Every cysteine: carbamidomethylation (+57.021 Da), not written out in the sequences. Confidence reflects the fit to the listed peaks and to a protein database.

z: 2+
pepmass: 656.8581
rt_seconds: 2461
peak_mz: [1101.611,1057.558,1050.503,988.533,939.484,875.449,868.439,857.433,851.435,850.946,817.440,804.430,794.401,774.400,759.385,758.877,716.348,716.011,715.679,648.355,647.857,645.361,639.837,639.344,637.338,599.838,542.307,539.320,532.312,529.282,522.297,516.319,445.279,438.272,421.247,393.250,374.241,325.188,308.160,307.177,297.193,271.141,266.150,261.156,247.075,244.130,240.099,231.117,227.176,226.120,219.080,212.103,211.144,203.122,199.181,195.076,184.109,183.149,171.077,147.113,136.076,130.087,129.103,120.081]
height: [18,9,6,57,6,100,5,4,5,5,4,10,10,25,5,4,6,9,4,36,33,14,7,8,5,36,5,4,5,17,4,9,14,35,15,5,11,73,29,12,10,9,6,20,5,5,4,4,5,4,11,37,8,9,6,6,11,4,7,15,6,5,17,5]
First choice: NPLLTEEAALNK
How sure: 99%
Competing matches: none
Calculated mass: 1311.7034 Da
Error: -1.4 ppm
Share of listed intensity explained: 78%
Bond coverage: 11 of 11
Protein's organism: Homo sapiens
Precursor neutral mass: 1311.702 Da
Stretches of unproven order: none
Interpreted peaks: y1-H2O = 129.103 | y1-NH3 = 130.087 | y1 = 147.113 | internal PL-CO = 183.149 | a2 = 184.109 | b2-NH3 = 195.076 | internal LL-CO = 199.181 | internal PL = 211.144 | b2 = 212.103 | internal LL = 227.176 | y2-NH3 = 244.130 | y2 = 261.156 | a3 = 297.193 | b3-H2O = 307.177 | b3-NH3 = 308.160 | b3 = 325.188 | y3 = 374.241 | b4-NH3 = 421.247 | b4 = 438.272 | y4 = 445.279 | y5 = 516.319 | b5-NH3 = 522.297 | b5 = 539.320 | y10-H2O(2+) = 542.307 | y11(2+) = 599.838 | y6 = 645.361 | precursor-H2O(2+) = 647.857 | precursor-H2O(2+) 13C = 648.355 | y7 = 774.400 | y8-H2O = 857.433 | b8 = 868.439 | y8 = 875.449 | b9 = 939.484 | y9 = 988.533 | y10 = 1101.611

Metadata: The analysed material came from Homo sapiens. Method used for fragmentation: HCD.